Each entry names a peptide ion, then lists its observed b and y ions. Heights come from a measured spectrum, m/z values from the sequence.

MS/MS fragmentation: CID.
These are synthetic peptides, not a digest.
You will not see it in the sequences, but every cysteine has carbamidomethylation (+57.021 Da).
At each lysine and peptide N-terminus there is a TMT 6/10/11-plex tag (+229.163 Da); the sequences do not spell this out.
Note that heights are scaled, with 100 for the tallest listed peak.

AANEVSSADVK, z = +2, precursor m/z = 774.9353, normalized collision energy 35
301.207, 8 <b1>; 372.244, 7 <b2>; 376.276, 19 <y1>; 475.344, 100 <y2>
486.287, 8 <b3>; 590.371, 10 <y3>; 615.330, 33 <b4>; 661.408, 7 <y4>
714.398, 26 <b5>; 748.440, 14 <y5>; 801.430, 10 <b6>; 835.472, 29 <y6>
888.462, 6 <b7>; 934.541, 21 <y7>; 959.500, 7 <b8>; 1063.583, 7 <y8>
1074.526, 99 <b9>; 1173.595, 14 <b10>; 1177.626, 11 <y9>; 1248.663, 10 <y10>

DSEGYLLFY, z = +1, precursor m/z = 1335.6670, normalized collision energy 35
432.229, 2 <b2>; 561.272, 9 <b3>; 618.293, 9 <b4>; 781.357, 43 <b5>
894.441, 71 <b6>; 991.477, 1 <y8>; 1007.525, 100 <b7>; 1154.593, 71 <b8>

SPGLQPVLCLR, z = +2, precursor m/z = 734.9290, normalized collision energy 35
288.203, 3 <y2>; 317.202, 34 <b1>; 379.223, 2 <y6++>; 414.255, 1 <b2>
443.252, 1 <y7++>; 448.234, 4 <y3>; 471.276, 7 <b3>; 561.318, 5 <y4>
584.361, 13 <b4>; 660.386, 2 <y5>; 712.419, 47 <b5>; 757.439, 49 <y6>
809.472, 1 <b6>; 885.497, 15 <y7>; 908.540, 12 <b7>; 998.582, 4 <y8>
1021.624, 11 <b8>; 1055.603, 6 <y9>; 1152.656, 100 <y10>; 1181.655, 5 <b9>
1294.739, 6 <b10>

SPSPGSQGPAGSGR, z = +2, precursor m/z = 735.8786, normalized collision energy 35
317.202, 34 <b1>; 319.172, 2 <y3>; 376.194, 8 <y4>; 414.255, 2 <b2>
447.231, 2 <y5>; 485.739, 18 <y11++>; 501.287, 27 <b3>; 529.255, 2 <y12++>
544.284, 9 <y6>; 577.781, 10 <y13++>; 601.305, 18 <y7>; 655.361, 6 <b5>
742.393, 4 <b6>; 816.396, 5 <y9>; 870.452, 17 <b7>; 873.417, 4 <y10>
927.473, 15 <b8>; 970.470, 41 <y11>; 1057.502, 6 <y12>; 1095.563, 7 <b10>
1152.585, 1 <b11>; 1154.555, 100 <y13>; 1239.617, 1 <b12>; 1296.638, 5 <b13>

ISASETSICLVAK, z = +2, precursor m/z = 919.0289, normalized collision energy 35
343.254, 35 <b1>; 376.276, 52 <y1>; 430.286, 30 <b2>; 447.313, 91 <y2>
501.323, 32 <b3>; 546.381, 42 <y3>; 560.833, 5 <y8++>; 588.355, 25 <b4>
659.465, 28 <y4>; 717.398, 61 <b5>; 818.446, 40 <b6>; 819.496, 100 <y5>
905.478, 21 <b7>; 932.580, 23 <y6>; 1018.562, 37 <b8>; 1019.612, 63 <y7>
1120.660, 54 <y8>; 1178.592, 33 <b9>; 1249.702, 21 <y9>; 1291.677, 36 <b10>
1336.734, 42 <y10>; 1390.745, 68 <b11>; 1407.771, 21 <y11>; 1461.782, 38 <b12>
1494.803, 70 <y12>

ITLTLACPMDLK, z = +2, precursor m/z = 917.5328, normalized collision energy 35
343.254, 9 <b1>; 376.276, 13 <y1>; 444.302, 10 <b2>; 489.360, 47 <y2>
557.386, 13 <b3>; 588.820, 3 <y8++>; 604.387, 7 <y3>; 639.343, 1 <y9++>
658.434, 26 <b4>; 735.427, 2 <y4>; 746.409, 4 <y11++>; 771.518, 26 <b5>
832.480, 100 <y5>; 842.555, 38 <b6>; 992.511, 20 <y6>; 1002.586, 60 <b7>
1063.548, 32 <y7>; 1099.638, 1 <b8>; 1176.632, 14 <y8>; 1230.679, 2 <b9>
1277.679, 16 <y9>; 1345.706, 26 <b10>; 1390.764, 5 <y10>; 1458.790, 5 <b11>
1491.811, 16 <y11>

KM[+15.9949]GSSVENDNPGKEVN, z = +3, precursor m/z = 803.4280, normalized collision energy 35
436.756, 9 <y6++>; 483.278, 5 <b5++>; 532.812, 7 <b6++>; 597.334, 19 <b7++>
654.355, 9 <b8++>; 711.869, 100 <b9++>; 718.430, 5 <y4>; 722.367, 2 <y11++>
765.883, 5 <y12++>; 768.890, 65 <b10++>; 775.451, 7 <y5>; 791.485, 21 <b3>
817.416, 2 <b11++>; 837.910, 2 <y14++>; 845.927, 5 <b12++>; 872.504, 37 <y6>
986.547, 30 <y7>; 1064.617, 2 <b6>; 1101.574, 5 <y8>; 1215.617, 5 <y9>
1344.659, 2 <y10>; 1536.773, 5 <b10>

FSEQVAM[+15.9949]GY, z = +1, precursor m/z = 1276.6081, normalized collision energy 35
377.239, 3 <b1>; 464.271, 6 <b2>; 593.313, 26 <b3>; 721.372, 70 <b4>
820.440, 98 <b5>; 891.477, 100 <b6>; 900.377, 2 <y8>; 1038.513, 46 <b7>
1095.534, 23 <b8>

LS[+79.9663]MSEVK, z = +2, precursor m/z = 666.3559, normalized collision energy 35
343.254, 34 <b1>; 376.276, 54 <y1>; 411.733, 5 <y5++>; 475.344, 56 <y2>
510.253, 18 <b2>; 604.387, 27 <y3>; 641.293, 19 <b3>; 691.419, 48 <y4>
728.325, 4 <b4>; 822.459, 100 <y5>; 857.368, 16 <b5>; 956.436, 29 <b6>
989.458, 9 <y6>

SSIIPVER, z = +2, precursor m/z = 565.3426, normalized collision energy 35
175.119, 22 <y1>; 304.162, 2 <y2>; 317.202, 8 <b1>; 403.230, 1 <y3>
404.234, 10 <b2>; 500.283, 24 <y4>; 517.318, 39 <b3>; 613.367, 12 <y5>
630.402, 100 <b4>; 726.451, 8 <y6>; 727.455, 8 <b5>; 813.483, 18 <y7>
826.524, 18 <b6>; 955.566, 37 <b7>

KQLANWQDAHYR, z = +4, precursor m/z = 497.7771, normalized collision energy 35
159.085, 7 <y3+++>; 175.119, 2 <y1>; 238.124, 10 <y3++>; 273.643, 22 <y4++>
294.218, 2 <b1++>; 331.156, 6 <y5++>; 338.182, 13 <y2>; 358.247, 4 <b2++>
395.186, 28 <y6++>; 414.789, 17 <b3++>; 450.308, 21 <b4++>; 467.893, 3 <y11+++>
475.241, 19 <y3>; 488.225, 4 <y7++>; 507.329, 100 <b5++>; 545.247, 4 <y8++>
546.278, 15 <y4>; 550.975, 8 <b10+++>; 580.765, 4 <y9++>; 587.428, 4 <b1>
600.369, 36 <b6++>; 605.330, 3 <b11+++>; 661.305, 41 <y5>; 664.398, 9 <b7++>
721.911, 39 <b8++>; 757.430, 9 <b9++>; 789.364, 7 <y6>

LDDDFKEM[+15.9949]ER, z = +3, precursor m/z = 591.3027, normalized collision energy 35
458.281, 17 <b2>; 542.787, 100 <y6++>; 573.308, 33 <b3>; 600.300, 17 <y7++>
657.813, 25 <y8++>; 661.356, 25 <b7++>; 688.335, 58 <b4>; 799.395, 25 <b9++>